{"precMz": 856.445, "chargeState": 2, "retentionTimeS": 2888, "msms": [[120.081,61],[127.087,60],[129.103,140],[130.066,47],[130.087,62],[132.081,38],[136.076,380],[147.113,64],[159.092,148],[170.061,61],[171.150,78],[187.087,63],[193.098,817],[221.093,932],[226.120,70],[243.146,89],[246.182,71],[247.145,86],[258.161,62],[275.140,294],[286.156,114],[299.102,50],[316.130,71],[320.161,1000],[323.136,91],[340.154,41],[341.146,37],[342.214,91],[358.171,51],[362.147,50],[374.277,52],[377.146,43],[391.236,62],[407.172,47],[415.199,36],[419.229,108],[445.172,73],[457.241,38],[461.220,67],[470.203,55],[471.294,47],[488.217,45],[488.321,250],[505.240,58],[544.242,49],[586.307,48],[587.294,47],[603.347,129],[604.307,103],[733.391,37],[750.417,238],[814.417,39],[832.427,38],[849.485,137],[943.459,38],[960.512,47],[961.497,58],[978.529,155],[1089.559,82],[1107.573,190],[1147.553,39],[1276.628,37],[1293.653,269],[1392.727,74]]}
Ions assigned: 320.161 is b3, 221.093 is b2, 193.098 is a2, 136.076 is imm Y, 1293.653 is y10, 488.321 is y4, 750.417 is y6, 1107.573 is y9, 978.529 is y8, 159.092 is imm W, 129.103 is y1-H2O, 849.485 is y7, 603.347 is y5, 286.156 is int. VW, 419.229 is b4, 342.214 is int. NKV, 243.146 is int. NK, 247.145 is int. VF, 1089.559 is y9-H2O, 1392.727 is y11, 445.172 is int. WQ(deam)E, 246.182 is y2, 316.130 is int. WQ(deam), 147.113 is y1, 258.161 is int. VW-CO, 391.236 is a4, 130.087 is y1-NH3, 120.081 is imm F, 505.240 is int. FDNK, 961.497 is y8-NH3, 374.277 is y3, 358.171 is int. DNK, 544.242 is int. VWQ(deam)E, 960.512 is y8-H2O, 471.294 is y4-NH3, 587.294 is b5-H2O, 377.146 is int. FDN, 457.241 is int. DNKV, 733.391 is y6-NH3, 1276.628 is y10-NH3, 415.199 is int. VWQ(deam)
Proposed sequence: GYVVWQ(deam)EVFDNKVK - secure, 99%
Modifications: deamidation on Q6 | Elemental formula: C81H118N18O23 | Calculated mass: 1710.8617 Da | Bond coverage: 12 of 13 | Protein: Beta-hexosaminidase subunit alpha (HEXA, P06865) | Residues whose order the peaks leave open: G1-Y2

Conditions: Origin (species): Homo sapiens. The sample was digested using trypsin. Fragmentation method: HCD.